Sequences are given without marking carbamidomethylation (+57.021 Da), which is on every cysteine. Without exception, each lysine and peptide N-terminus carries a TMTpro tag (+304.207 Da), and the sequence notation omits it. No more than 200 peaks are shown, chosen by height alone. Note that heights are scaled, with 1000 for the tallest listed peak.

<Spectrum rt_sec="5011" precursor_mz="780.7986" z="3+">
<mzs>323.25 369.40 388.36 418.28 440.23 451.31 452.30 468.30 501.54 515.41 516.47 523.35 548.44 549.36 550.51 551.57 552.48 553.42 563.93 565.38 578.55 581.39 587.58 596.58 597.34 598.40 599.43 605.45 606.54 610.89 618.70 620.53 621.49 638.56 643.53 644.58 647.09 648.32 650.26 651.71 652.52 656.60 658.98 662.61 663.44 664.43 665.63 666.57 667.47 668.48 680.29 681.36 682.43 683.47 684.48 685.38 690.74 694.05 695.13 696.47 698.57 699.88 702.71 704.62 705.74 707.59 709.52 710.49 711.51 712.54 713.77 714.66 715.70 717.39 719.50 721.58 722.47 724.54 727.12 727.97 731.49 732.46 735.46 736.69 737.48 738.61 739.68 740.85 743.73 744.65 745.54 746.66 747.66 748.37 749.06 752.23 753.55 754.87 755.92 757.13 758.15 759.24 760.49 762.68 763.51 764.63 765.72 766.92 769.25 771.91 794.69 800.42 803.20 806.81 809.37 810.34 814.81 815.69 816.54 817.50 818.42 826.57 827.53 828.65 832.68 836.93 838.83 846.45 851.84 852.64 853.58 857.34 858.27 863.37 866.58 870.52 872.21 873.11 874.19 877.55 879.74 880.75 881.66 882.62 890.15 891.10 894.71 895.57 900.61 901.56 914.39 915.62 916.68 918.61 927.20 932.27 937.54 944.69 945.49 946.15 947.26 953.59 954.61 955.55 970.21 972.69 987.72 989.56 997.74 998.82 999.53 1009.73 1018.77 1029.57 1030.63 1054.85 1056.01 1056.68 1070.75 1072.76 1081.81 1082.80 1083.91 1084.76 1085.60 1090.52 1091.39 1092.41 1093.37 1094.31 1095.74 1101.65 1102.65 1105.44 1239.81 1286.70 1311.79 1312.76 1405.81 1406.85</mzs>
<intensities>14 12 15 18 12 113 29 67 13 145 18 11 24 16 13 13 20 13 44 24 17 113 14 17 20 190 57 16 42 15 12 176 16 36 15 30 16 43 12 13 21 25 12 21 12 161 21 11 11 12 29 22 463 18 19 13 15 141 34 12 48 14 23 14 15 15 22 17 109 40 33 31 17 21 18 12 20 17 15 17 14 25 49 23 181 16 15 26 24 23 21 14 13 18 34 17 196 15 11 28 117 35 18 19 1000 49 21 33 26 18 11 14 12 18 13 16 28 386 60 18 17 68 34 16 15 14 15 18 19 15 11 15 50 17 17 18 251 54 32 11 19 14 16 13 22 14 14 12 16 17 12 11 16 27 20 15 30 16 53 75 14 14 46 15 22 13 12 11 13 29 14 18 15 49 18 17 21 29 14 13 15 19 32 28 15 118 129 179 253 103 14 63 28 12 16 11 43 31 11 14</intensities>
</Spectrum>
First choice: KYEPIFQDIFK [99%]
Mods: only the fixed ones
Elemental formula: C94[13C]21H177N17[15N]6O27
Calculated mass: 2339.3711 Da
Mass error: +1.2 ppm
Matched intensity: 29%
Backbone bonds with an ion: 8 of 10
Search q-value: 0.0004
Source protein: Retinoblastoma-like protein 2 (RBL2, Q08999)
Protein positions: 165-175
Taxon: Homo sapiens
Order not shown by the fragments: Y2-E3, P4-I5
Matched peaks: 451.31 (y(1)), 452.30 (y(1) iso1), 515.41 (b(3)(2+)), 581.39 (y(2)-NH3), 598.40 (y(2)), 599.43 (y(2) iso1), 620.53 (b(5)(2+)), 694.05 (b(6)(2+)), 709.52 (a(1)), 711.51 (y(3)), 712.54 (y(3) iso1), 737.48 (b(1)), 738.61 (b(1) iso1), 758.15 (b(7)(2+)), 815.69 (b(8)(2+)), 826.57 (y(4)), 827.53 (y(4) iso1), 872.21 (b(9)(2+)), 954.61 (y(5)), 955.55 (y(5) iso1), 1029.57 (b(3)), 1030.63 (b(3) iso1), 1101.65 (y(6)), 1102.65 (y(6) iso1), 1311.79 (y(8)), 1312.76 (y(8) iso1)

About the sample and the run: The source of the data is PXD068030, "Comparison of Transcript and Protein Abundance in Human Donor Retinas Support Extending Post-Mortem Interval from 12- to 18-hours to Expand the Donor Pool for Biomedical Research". The sample comes from Homo sapiens. Experimental condition: material: retina (macular punch inferior to fovea); mixed in multiplex: post-mortem interval 12 h and 18 h, 7 donors; fraction: high pH fraction 34% acetonitrile. Proteins were cut into peptides with trypsin. For these measurements the instrument was Orbitrap Eclipse and fragmentation was done by CID. Expect fragment mass errors of up to 0.5 m/z.